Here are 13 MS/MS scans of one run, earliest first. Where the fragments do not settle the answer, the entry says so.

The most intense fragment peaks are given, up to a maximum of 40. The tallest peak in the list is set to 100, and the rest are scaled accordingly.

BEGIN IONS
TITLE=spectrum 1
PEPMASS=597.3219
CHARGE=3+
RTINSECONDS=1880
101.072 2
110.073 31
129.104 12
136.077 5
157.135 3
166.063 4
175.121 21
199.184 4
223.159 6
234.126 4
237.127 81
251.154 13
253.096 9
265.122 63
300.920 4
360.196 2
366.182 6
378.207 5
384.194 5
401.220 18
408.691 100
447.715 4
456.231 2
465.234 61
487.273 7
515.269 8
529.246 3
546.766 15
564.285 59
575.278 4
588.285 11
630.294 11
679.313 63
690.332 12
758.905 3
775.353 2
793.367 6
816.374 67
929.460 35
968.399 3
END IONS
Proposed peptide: SGKLDATVAQKPTEMGR isolated at M+1, 25%
Fragment matches:
- 175.121: y1+
- 690.332: y6+
- 758.905: y14++
- 929.460: y8-NH3+
- 465.234: y8-NH3++
- 378.207: b8-NH3++
- 101.072: imm. Q

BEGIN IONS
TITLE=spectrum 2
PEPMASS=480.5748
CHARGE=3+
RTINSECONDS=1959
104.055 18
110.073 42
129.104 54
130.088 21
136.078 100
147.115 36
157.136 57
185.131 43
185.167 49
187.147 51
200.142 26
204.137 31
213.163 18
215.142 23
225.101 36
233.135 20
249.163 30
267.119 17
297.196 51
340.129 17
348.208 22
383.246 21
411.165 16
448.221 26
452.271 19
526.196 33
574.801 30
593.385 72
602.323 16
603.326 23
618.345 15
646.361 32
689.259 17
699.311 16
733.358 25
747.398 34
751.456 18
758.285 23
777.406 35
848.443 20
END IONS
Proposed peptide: SHDAN[Deamidated]YSAPLHVK, 99%
Fragment matches:
- 147.115: y1+
- 383.246: y3+
- 593.385: y5+
- 297.196: y5++
- 751.456: y7+
- 225.101: b2+
- 340.129: b3+
- 411.165: b4+
- 526.196: b5+
- 689.259: b6+
- 129.104: y1-H2O+
- 130.088: y1-NH3+
- 758.285: b7-H2O+
- 348.208: int PLH
- 110.073: imm. H
- 136.078: imm. Y

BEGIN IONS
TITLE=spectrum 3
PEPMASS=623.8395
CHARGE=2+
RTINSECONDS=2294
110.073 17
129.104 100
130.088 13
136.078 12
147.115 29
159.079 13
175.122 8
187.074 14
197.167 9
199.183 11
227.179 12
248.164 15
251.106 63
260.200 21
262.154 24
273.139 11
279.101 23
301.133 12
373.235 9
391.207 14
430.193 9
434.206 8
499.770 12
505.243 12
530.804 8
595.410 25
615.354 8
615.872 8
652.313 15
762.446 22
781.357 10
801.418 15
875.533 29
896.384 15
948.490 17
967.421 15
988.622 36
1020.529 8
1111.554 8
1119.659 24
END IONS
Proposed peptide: DATEDIKVN[Deamidated]LK, 25%
Fragment matches:
- 147.115: y1+
- 260.200: y2+
- 530.804: y9++
- 187.074: b2+
- 130.088: y1-NH3+
- 159.079: a2+

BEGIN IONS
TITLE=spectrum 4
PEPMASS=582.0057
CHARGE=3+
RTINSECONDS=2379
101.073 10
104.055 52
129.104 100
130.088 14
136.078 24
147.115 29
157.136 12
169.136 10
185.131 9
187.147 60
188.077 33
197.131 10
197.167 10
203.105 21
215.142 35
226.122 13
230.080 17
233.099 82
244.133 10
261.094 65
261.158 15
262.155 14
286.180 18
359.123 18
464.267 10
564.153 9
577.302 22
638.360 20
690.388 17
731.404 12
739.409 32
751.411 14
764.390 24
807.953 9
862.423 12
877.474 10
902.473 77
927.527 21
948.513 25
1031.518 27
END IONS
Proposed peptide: KIALM[Oxidation]DKPVIDEINK isolated at M+1, 90%
Fragment matches:
- 147.115: y1+
- 261.158: y2+
- 731.404: y6+
- 927.527: y8+
- 464.267: y8++
- 751.411: y13++
- 807.953: y14++
- 129.104: y1-H2O+
- 130.088: y1-NH3+
- 244.133: y2-NH3+
- 104.055: imm. M

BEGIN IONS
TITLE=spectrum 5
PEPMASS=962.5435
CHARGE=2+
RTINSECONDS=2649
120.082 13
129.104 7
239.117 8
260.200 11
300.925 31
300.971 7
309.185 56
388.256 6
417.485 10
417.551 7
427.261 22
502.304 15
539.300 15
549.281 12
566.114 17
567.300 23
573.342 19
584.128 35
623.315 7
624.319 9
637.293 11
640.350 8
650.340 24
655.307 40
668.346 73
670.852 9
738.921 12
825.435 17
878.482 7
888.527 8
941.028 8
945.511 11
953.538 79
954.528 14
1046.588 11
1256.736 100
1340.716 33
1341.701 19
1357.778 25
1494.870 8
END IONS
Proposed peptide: LTNTHTPISATTIANQLK, 90%
Fragment matches:
- 260.200: y2+
- 388.256: y3+
- 502.304: y4+
- 573.342: y5+
- 888.527: y8+
- 1046.588: y10+
- 1256.736: y12+
- 1357.778: y13+
- 567.300: b5+
- 668.346: b6+
- 878.482: b8+
- 129.104: y1-H2O+
- 738.921: y14-H2O++
- 549.281: b5-H2O+
- 650.340: b6-H2O+
- 539.300: a5+
- 640.350: a6+
- 953.538: parent-H2O++
- 239.117: int TH

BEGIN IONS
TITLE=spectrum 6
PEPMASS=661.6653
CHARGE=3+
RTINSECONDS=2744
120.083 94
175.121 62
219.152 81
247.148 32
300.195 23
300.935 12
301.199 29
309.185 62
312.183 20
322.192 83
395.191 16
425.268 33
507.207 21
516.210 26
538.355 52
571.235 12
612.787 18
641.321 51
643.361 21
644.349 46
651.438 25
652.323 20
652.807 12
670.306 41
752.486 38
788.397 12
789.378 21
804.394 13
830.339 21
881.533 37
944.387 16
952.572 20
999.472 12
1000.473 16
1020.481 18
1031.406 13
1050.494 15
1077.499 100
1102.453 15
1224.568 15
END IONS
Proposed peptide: C[Pyro-carbamidomethyl]SRPSVC[Carbamidomethyl]NSAETLLIHR, 70%
Fragment matches:
- 175.121: y1+
- 312.183: y2+
- 425.268: y3+
- 538.355: y4+
- 651.438: y5+
- 752.486: y6+
- 881.533: y7+
- 952.572: y8+
- 571.235: b5+
- 670.306: b6+
- 830.339: b7+
- 944.387: b8+
- 1031.406: b9+
- 516.210: b9++
- 1102.453: b10+
- 507.207: b9-H2O++

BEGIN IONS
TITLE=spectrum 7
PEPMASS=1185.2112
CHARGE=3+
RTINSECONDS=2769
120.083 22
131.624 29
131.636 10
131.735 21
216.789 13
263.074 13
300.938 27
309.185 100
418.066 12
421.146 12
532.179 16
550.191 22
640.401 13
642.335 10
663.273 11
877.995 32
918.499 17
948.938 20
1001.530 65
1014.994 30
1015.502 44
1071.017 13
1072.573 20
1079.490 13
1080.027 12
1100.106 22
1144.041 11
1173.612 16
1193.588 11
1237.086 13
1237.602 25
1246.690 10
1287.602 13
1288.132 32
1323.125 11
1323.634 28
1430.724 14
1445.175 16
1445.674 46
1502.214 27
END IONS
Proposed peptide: ASM[Oxidation]DEIDEATSVEEPEKDEQETAPVDELTEAK isolated at M+2, 90%
Fragment matches:
- 1001.530: y9+
- 1072.573: y10+
- 1173.612: y11+
- 1430.724: y13+
- 1014.994: y18++
- 1144.041: y20++
- 1193.588: y21++
- 1237.086: y22++
- 1287.602: y23++
- 1323.125: y24++
- 1445.175: y26++
- 421.146: b4+
- 550.191: b5+
- 663.273: b6+
- 1071.017: y19-NH3++
- 532.179: b5-H2O+
- 1015.502: y18++ isotope
- 1323.634: y24++ isotope
- 1445.674: y26++ isotope

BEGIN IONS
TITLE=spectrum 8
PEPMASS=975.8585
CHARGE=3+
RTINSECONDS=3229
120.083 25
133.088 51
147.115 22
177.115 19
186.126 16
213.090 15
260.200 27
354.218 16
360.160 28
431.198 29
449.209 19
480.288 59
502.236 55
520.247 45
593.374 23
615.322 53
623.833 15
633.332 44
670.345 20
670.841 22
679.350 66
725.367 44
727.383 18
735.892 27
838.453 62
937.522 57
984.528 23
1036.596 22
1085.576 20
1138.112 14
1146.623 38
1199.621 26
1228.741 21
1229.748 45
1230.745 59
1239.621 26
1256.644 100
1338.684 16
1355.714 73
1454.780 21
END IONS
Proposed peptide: ETFAALPQKENQLVVGNTNNYIGYLK isolated at M+1, 99%
Fragment matches:
- 147.115: y1+
- 260.200: y2+
- 480.288: y4+
- 593.374: y5+
- 984.528: y8+
- 1085.576: y9+
- 1199.621: y10+
- 1256.644: y11+
- 1355.714: y12+
- 1454.780: y13+
- 1146.623: y20++
- 449.209: b4+
- 520.247: b5+
- 633.332: b6+
- 615.322: b11++
- 679.350: b12++
- 735.892: b13++
- 1239.621: y11-NH3+
- 1338.684: y12-NH3+
- 1138.112: y20-NH3++
- 213.090: b2-H2O+
- 360.160: b3-H2O+
- 431.198: b4-H2O+
- 502.236: b5-H2O+
- 670.345: b12-H2O++
- 670.841: b12-NH3++
- 727.383: b13-NH3++
- 354.218: int PQK
- 725.367: int PQKENQ
- 120.083: imm. F

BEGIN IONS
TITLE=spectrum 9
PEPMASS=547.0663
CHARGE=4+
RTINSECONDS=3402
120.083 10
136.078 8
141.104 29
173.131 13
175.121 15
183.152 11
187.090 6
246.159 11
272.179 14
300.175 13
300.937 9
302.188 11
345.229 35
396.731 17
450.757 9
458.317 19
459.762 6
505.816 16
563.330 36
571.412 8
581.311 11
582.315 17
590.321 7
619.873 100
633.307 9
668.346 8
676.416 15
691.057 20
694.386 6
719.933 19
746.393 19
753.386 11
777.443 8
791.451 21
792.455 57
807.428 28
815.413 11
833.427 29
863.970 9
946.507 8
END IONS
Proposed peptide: IDRVFDSLLDRGPELIVAR isolated at M+1, 99%
Fragment matches:
- 175.121: y1+
- 246.159: y2+
- 345.229: y3+
- 458.317: y4+
- 505.816: y9++
- 563.330: y10++
- 619.873: y11++
- 676.416: y12++
- 719.933: y13++
- 777.443: y14++
- 691.057: y18+++
- 746.393: b6+
- 833.427: b7+
- 946.507: b8+
- 694.386: b12++
- 807.428: b14++
- 863.970: b15++
- 815.413: b7-H2O+
- 120.083: imm. F

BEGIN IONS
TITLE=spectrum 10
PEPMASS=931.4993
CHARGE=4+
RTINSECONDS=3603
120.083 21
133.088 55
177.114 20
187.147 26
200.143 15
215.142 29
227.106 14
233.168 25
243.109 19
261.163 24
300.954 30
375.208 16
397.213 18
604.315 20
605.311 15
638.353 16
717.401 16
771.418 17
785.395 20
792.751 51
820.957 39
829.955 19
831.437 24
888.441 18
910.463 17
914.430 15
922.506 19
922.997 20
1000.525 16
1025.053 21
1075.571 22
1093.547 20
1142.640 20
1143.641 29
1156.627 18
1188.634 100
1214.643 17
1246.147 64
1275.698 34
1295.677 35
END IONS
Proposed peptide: LFNQTLAETLVDPETGEILAEKGTFLDRPM[Oxidation]IDK isolated at M+2, 85%
Fragment matches:
- 1025.053: y18++
- 1075.571: y19++
- 1188.634: y21++
- 792.751: y21+++
- 1246.147: y22++
- 1295.677: y23++
- 261.163: b2+
- 375.208: b3+
- 604.315: b5+
- 717.401: b6+
- 922.997: y16-H2O++
- 1156.627: y21-CH4SO++
- 771.418: b7-NH3+
- 1000.525: b9-H2O+
- 233.168: a2+
- 120.083: imm. F

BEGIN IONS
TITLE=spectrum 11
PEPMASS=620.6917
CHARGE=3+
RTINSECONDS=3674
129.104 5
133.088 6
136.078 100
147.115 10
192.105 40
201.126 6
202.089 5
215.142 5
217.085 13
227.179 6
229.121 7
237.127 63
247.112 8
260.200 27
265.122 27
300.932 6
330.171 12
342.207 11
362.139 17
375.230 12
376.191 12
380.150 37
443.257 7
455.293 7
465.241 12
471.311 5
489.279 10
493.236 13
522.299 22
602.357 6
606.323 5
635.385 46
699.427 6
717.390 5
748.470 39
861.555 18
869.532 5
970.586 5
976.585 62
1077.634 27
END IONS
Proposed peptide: TDLTILTMTGILDARPK isolated at M+1, 90%
Fragment matches:
- 147.115: y1+
- 471.311: y4+
- 699.427: y6+
- 869.532: y8+
- 970.586: y9+
- 217.085: b2+
- 330.171: b3+
- 129.104: y1-H2O+

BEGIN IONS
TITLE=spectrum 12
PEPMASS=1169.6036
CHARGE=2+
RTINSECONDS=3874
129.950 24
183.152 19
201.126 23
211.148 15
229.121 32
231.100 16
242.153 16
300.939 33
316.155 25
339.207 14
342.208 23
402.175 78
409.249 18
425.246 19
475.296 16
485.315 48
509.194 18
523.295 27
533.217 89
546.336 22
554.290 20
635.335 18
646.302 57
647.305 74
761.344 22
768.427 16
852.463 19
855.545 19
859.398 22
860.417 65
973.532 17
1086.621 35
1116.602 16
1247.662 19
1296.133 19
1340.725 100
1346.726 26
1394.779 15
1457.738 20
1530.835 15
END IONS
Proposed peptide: DYAQTEVAIVNAGLFMEPLQK isolated at M+1, 30%; else DYAQ[Deamidated]TEVAIVNAGLFMEPLQK, 25%; else DLLTEYDFPGDDTPVIAGSALK isolated at M+1, 15%
Fragment matches (first sequence):
- 485.315: y4+
- 1247.662: y11+
- 1346.726: y12+
- 1530.835: y14+

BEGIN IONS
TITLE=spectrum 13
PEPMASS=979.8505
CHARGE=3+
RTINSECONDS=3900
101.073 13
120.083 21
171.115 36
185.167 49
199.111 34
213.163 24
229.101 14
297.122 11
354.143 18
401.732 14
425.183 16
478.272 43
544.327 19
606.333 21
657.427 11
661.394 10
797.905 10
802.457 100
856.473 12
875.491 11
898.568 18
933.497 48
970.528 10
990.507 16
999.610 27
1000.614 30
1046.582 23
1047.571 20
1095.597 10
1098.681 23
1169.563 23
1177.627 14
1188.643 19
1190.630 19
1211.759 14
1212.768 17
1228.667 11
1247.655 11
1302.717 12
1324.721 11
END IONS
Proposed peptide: EGQGALTWLNVFGTLEDTQVDGETVKK isolated at M+2, 60%
Fragment matches:
- 661.394: y6+
- 875.491: y8+
- 990.507: y18++
- 297.122: b3-H2O+
- 354.143: b4-H2O+
- 425.183: b5-H2O+
- 120.083: imm. F

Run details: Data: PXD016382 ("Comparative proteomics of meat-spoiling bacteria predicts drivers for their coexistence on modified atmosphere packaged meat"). Sample details: material: bacterial cells; medium: meat simulation medium; time: exponential growth phase. Proteins were cut into peptides with trypsin. Instrument = Q Exactive HF-X; fragmentation = HCD.